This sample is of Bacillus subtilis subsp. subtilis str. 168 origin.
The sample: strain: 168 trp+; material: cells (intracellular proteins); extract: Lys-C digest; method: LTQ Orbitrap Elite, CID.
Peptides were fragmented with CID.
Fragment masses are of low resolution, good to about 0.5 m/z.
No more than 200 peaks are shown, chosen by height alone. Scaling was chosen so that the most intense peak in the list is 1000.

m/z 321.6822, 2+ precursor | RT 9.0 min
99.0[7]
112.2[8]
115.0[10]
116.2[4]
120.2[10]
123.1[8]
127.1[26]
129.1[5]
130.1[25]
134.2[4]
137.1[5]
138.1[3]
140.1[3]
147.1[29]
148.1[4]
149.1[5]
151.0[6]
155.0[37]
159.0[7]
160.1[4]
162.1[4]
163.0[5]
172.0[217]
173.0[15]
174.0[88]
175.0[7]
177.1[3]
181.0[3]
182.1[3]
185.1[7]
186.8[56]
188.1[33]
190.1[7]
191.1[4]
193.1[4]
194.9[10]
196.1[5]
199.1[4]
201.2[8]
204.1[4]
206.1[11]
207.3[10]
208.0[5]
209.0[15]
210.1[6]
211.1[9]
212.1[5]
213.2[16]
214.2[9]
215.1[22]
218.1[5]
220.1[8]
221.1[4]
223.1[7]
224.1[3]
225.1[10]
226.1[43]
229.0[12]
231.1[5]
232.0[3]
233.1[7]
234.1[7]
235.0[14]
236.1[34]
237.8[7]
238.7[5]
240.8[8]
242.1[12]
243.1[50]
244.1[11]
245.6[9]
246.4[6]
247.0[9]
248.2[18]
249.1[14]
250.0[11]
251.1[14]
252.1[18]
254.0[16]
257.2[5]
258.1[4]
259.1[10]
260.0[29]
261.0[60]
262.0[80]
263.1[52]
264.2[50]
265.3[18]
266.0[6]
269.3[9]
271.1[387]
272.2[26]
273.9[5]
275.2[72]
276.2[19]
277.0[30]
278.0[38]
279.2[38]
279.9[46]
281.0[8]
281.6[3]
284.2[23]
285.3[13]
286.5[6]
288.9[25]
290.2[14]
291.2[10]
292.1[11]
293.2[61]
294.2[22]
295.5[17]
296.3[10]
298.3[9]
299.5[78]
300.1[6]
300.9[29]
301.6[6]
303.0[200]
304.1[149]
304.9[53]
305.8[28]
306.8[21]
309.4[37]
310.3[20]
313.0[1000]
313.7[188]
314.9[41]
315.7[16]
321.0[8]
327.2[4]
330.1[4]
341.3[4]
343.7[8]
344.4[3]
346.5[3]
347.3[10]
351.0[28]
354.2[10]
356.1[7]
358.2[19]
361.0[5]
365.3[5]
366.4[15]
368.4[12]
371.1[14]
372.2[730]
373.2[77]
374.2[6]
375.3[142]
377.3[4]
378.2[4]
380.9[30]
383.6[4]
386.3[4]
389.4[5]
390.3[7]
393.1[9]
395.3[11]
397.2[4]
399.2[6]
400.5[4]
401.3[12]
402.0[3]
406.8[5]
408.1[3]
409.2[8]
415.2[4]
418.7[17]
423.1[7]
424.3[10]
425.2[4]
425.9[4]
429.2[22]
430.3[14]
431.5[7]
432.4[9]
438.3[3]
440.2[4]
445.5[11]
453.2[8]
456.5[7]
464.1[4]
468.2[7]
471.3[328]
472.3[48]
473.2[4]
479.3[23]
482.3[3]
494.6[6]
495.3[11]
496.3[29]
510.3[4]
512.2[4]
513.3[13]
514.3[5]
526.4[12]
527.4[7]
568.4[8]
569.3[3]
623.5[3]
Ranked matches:
  GNVPGAK (95%)
PTMs: none
Formula: C27H47N9O9
Calculated mass: 641.3497 Da
Precursor mass error: +0.3 ppm
Intensity explained: 53%
Cleavages seen: 4 of 6
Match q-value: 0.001
Protein: Large ribosomal subunit protein uL3 (rplC, P42920)
Measured neutral mass: 641.350 Da
Peak assignments: 147.1: y1, 275.2: y3, 372.2: y4, 471.3: y5, 172.0: b2, 271.1: b3, 496.3: b6, 130.1: y1-NH3, 155.0: b2-NH3, 351.0: b4-NH3, 479.3: b6-NH3, 243.1: a3, 313.0: parent-H2O(2+), 313.7: parent-NH3(2+), 373.2: y4 isotope, 472.3: y5 isotope